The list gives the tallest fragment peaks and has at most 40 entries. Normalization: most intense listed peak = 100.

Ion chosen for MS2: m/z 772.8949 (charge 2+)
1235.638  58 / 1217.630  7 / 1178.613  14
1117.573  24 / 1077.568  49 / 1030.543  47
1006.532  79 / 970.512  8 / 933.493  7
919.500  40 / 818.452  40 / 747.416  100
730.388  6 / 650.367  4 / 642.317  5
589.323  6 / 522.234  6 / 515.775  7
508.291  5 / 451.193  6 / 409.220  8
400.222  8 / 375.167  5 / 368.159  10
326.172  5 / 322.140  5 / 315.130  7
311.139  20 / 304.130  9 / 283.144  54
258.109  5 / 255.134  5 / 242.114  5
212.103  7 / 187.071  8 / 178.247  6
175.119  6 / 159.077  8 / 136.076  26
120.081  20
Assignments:
- 589.323: y5
- 933.493: y9
- 1030.543: y10 +P
- 515.775: y10++
- 1117.573: y11 +S
- 187.071: b2 +GE
- 258.109: b3 +A
- 315.130: b4 +G
- 159.077: a2
Assignment: GEAGLSPGSSLAEELK - strong
Precursor mass error: +1.5 ppm; Cleavages seen: 7 of 15; Precursor neutral mass: 1543.775 Da; Residues the ladder does not order: G1-E2, G8-L11, A12-K16
Likely also present: FYGTASTAPAAVFSR, charge 2, m/z 773.39; its peaks: y1 175.119, b2 311.139, b3 368.159, y3 409.220, y4 508.291, y6 650.367, y7 747.416, y8 818.452, y9 919.500, y10 1006.532, y11 1077.568, y12 1178.613, y13 1235.638

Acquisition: Sample organism: Moorella thermoacetica ATCC 39073. Digestion protease: trypsin. The mass spectrometer used was Orbitrap Fusion Lumos, with HCD as the fragmentation method.